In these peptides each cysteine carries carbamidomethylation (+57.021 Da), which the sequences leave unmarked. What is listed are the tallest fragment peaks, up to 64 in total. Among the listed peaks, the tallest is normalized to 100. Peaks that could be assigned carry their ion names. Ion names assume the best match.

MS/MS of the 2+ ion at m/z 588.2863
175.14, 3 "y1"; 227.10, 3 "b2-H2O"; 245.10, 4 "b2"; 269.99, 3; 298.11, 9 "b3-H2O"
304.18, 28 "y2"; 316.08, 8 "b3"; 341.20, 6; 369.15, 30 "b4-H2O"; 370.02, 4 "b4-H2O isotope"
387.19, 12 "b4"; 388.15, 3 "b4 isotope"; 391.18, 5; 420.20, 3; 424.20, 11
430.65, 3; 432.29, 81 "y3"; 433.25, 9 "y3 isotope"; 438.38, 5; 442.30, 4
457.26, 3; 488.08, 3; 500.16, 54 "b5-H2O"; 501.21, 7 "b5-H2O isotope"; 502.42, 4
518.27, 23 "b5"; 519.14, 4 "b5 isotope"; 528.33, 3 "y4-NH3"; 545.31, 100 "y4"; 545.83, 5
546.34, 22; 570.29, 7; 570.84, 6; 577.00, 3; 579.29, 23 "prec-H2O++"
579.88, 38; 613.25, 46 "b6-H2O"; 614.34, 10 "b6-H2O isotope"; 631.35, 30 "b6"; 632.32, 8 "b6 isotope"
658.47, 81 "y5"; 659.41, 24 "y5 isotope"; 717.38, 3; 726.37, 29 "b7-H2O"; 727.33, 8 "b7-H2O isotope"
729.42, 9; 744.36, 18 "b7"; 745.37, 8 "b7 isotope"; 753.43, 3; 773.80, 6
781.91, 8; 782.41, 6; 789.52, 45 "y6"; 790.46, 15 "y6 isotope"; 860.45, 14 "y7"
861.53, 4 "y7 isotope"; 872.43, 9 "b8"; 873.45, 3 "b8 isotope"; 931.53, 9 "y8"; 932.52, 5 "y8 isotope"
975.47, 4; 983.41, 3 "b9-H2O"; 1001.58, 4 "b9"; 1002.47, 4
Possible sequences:
#1 EDAAMLLQER, secure
Modifications: none | Molecular formula: C48H82N14O18S | Monoisotopic mass: 1174.5652 Da | Intensity explained: 82% | Species: Prymnesium parvum | Precursor neutral mass: 1174.558 Da

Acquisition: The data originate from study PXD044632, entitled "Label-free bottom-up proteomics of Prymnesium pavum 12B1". Derived from Prymnesium parvum. Sample conditions: strain: 12B1; material: lyophilized cell pellet; extract: tryptic peptides (urea/SDS lysate). Proteins were subjected to digestion with trypsin. The peptide ions were fragmented by CID; the mass spectrometer was Orbitrap Fusion. The fragment scans are low resolution (about ±0.5 m/z).